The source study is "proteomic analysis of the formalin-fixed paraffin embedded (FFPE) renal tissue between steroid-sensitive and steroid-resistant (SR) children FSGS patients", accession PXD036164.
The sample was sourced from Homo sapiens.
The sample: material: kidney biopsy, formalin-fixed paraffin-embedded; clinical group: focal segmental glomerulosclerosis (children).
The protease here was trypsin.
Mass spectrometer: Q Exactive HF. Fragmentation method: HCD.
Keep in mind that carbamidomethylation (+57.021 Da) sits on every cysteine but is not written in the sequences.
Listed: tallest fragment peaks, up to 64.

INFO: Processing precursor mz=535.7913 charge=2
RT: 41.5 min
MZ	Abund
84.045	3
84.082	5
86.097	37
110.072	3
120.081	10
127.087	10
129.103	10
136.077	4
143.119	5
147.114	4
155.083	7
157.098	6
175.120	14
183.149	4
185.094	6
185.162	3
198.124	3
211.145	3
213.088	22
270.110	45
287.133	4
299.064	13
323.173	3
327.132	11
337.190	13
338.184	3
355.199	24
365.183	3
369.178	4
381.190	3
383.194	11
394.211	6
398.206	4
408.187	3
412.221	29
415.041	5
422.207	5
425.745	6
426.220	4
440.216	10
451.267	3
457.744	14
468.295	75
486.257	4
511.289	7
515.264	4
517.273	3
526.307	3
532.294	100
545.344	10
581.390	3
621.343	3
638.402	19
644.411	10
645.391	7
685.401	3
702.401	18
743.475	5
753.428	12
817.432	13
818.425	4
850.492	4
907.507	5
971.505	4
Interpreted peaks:
| m/z | ion |
|---|---|
| 86.097 | imm. L/I |
| 129.103 | a2 |
| 157.098 | b2 |
| 175.120 | y1 |
| 270.110 | int GPD |
| 327.132 | int GPDG |
| 369.178 | b4 |
| 383.194 | int PDGI |
| 408.187 | b5-H2O |
| 425.745 | y8-CH4SO 2+ |
| 457.744 | y8 2+ |
| 468.295 | y4-CH4SO |
| 486.257 | y9 2+ |
| 515.264 | y4-NH3 |
| 532.294 | y4 |
| 638.402 | y6-CH4SO |
| 702.401 | y6 |
| 753.428 | y7-CH4SO |
| 817.432 | y7 |
| 907.507 | y9-CH4SO |
| 971.505 | y9 |
ID: VGPDGIPIM(ox)R
Match probability: 0.80
Lower-ranked matches: VGPDGIP(ox)IMR 0.20
Protein match: Glutathione peroxidase 3 (GPX3, P22352)
Taxon: Homo sapiens